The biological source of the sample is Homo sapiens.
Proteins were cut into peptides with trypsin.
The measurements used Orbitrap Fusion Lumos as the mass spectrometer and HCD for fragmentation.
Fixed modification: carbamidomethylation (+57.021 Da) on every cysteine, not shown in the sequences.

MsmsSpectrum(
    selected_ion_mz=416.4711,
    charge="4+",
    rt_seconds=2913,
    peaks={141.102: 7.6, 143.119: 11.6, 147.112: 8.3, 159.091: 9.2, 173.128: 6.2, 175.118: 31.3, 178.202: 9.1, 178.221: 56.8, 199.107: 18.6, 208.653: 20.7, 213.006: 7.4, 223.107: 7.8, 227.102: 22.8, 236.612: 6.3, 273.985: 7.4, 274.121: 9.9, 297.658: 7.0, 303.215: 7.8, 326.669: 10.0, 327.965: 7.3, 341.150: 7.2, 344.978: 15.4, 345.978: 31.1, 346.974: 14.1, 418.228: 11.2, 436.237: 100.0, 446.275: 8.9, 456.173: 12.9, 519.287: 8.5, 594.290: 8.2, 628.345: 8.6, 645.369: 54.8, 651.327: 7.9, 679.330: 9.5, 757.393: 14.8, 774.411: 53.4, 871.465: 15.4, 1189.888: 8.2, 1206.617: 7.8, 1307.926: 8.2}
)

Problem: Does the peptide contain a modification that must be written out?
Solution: Yes, modified as follows: a diglycine remnant of ubiquitin on K3.

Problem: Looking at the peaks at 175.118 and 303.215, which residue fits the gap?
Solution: A difference of 128.097 is observed; it matches lysine (K), residue mass 128.095.

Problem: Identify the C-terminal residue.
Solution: Arginine, R.

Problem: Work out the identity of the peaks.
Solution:
m/z 175.118: y1 +R
m/z 303.215: y2 +K
m/z 208.653: y3(2+) +L
m/z 645.369: y5 +ND
m/z 774.411: y6 +E
m/z 871.465: y7 +P
m/z 436.237: y7(2+)
m/z 274.121: b2 +LC
m/z 679.330: b4 +K[GG]Y
m/z 628.345: y5-NH3
m/z 757.393: y6-NH3
m/z 651.327: a4
m/z 199.107: int. PE-CO
m/z 227.102: int. PE
m/z 456.173: int. PEND

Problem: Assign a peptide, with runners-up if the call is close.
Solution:
1. LCK[GG]YLPENDLKR, 0.99

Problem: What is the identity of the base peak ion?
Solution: m/z 436.237 is due to y7(2+), that is, the last 7 residues (PENDLKR), charge 2+.

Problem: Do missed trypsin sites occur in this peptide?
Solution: Yes, 1; the enzyme did not cut after K11.

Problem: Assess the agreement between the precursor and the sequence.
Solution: The error is -0.4 ppm, given a calculated m/z of 416.4713.

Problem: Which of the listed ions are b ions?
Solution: b2 and b4.